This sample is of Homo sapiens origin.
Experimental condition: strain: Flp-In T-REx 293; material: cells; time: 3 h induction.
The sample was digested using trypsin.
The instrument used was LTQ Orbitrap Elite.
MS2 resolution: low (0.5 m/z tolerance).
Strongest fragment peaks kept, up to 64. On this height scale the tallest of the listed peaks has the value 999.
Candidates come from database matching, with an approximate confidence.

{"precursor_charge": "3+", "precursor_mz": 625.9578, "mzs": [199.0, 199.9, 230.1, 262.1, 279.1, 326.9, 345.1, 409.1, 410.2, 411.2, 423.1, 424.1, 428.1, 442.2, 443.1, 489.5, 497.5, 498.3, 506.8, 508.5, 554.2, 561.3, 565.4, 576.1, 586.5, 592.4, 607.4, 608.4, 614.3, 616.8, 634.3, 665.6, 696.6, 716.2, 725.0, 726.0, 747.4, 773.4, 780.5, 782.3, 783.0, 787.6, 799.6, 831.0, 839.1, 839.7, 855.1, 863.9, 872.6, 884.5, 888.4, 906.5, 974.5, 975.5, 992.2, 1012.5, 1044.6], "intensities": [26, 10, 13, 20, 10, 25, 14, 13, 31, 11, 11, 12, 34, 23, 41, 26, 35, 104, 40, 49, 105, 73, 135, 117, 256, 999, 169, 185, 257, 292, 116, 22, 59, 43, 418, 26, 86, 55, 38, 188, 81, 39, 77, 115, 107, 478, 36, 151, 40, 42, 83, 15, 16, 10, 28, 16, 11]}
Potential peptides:
1) TPNDGSYEQHISHMQK(+4) - 0.99
PTMs: a SILAC label on K16
Mass error: -0.2 ppm
Bond coverage: 12 of 15
Source protein: C2 domain-containing protein 5 (C2CD5, Q86YS7)
Location: 601-616
Taxon: Homo sapiens
Order taken from the database: S6-E8, H13-M14
Peak assignments: 634.3 (y(5)), 747.4 (y(6)), 884.5 (y(7)), 1012.5 (y(8)), 506.8 (y(8)^2), 696.6 (y(11)^2), 725.0 (y(12)^2), 782.3 (y(13)^2), 839.7 (y(14)^2), 888.4 (y(15)^2), 592.4 (y(15)^3), 199.0 (b(2)), 428.1 (b(4)), 992.2 (b(9)), 565.4 (b(10)^2), 665.6 (b(12)^2), 799.6 (b(14)^2), 576.1 (b(15)^3), 262.1 (y(2)-NH3), 773.4 (y(13)-H2O^2), 554.2 (b(6)-H2O or y(14)-H2O^3)